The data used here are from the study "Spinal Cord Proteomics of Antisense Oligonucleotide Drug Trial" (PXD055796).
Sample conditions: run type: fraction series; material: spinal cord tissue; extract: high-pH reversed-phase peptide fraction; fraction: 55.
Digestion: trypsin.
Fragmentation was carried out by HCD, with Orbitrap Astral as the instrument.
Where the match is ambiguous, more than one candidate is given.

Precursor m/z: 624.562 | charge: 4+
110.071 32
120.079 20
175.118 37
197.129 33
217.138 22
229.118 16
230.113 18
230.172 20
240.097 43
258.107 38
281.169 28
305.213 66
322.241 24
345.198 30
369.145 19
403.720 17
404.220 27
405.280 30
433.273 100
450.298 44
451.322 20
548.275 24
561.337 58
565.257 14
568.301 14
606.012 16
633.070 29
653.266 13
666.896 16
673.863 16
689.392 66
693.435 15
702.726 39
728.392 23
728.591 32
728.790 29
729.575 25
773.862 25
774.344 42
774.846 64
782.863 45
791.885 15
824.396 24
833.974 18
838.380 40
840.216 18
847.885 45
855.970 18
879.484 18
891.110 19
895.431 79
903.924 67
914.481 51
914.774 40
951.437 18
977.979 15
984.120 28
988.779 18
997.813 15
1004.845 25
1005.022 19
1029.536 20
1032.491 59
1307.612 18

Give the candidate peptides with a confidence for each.
(+304.21)-QQQLEQEQFHAFEEMIR (confidence 99%)

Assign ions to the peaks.
175.12: y1 +R, 824.40: y6, 895.43: y7 +A, 1032.49: y8 +H, 1307.61: y10 +QF, 782.86: y12 2+ +QE, 565.26: y13 3+ +E, 903.92: y14 2+ +L, 433.27: b1 +(+304.21)-Q, 561.34: b2 +Q, 689.39: b3 +Q, 773.86: y12-H2O 2+, 774.34: y12-NH3 2+, 838.38: y13-H2O 2+, 914.48: b5-NH3, 405.28: a1, 230.11: internal EQ-CO, 240.10: internal EQ-H2O, 258.11: internal EQ, 110.07: immonium H, 120.08: immonium F, 305.21: cleaved tag, 774.85: y12-NH3 2+ 13C

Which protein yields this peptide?
STAM-binding protein (STAMBP, O95630), residues 154 to 170.

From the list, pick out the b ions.
b1, b2 and b3.

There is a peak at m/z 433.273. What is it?
That's b1 at m/z 433.273, in other words the first residue (Q), charge 1+.